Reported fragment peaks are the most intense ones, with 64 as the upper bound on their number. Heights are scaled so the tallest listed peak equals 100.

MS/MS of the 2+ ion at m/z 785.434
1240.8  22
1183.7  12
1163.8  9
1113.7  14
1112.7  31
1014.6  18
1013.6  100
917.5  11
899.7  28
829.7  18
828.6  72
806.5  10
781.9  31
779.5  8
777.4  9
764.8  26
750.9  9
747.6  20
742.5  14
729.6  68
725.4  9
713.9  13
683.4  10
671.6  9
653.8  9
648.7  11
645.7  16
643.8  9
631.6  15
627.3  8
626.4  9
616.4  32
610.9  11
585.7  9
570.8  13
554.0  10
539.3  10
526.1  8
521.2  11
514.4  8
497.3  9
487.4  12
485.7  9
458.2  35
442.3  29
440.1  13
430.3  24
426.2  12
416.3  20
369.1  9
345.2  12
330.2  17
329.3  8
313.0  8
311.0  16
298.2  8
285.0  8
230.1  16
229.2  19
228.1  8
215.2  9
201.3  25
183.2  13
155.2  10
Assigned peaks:
* 345.2 = y3 +GLR
* 416.3 = y4 +A
* 487.4 = y5 +A
* 616.4 = y6 +E
* 729.6 = y7 +I
* 828.6 = y8 +V
* 899.7 = y9 +A
* 1013.6 = y10 +N
* 1112.7 = y11 +V
* 1183.7 = y12 +A
* 1240.8 = y13 +G
* 229.2 = b2 +N(deam)I
* 330.2 = b3 +T
* 458.2 = b5 +GA
* 742.5 = b8 +VNA
* 539.3 = b6-H2O
* 725.4 = b8-NH3
* 201.3 = a2
* 430.3 = a5
* 671.6 = y14++ or b7
* 829.7 = y8 isotope
* 1014.6 = y10 isotope
* 1113.7 = y11 isotope
Matches:
* N(deam)ITGAVNAVIEAAGLR [98%]
Modified residues: deamidation on N1 | Formula: C67H116N20O23 | Monoisotopic mass: 1568.8522 Da | Share of listed intensity explained: 56% | Bond coverage: 12 of 15 | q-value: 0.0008 | From protein: Nucleoside diphosphate kinase (ndk, A9W4A4) | Protein positions: 18-33 | Species: Methylorubrum extorquens | Order taken from the database: N1-I2, G14-R16

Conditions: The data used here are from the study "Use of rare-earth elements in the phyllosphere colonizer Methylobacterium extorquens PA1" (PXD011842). In terms of species, the sample is from Methylorubrum extorquens PA1. Protease for the digest: trypsin. Recorded with HCD fragmentation (instrument: Orbitrap Fusion). Fragment tolerance: 0.5 m/z.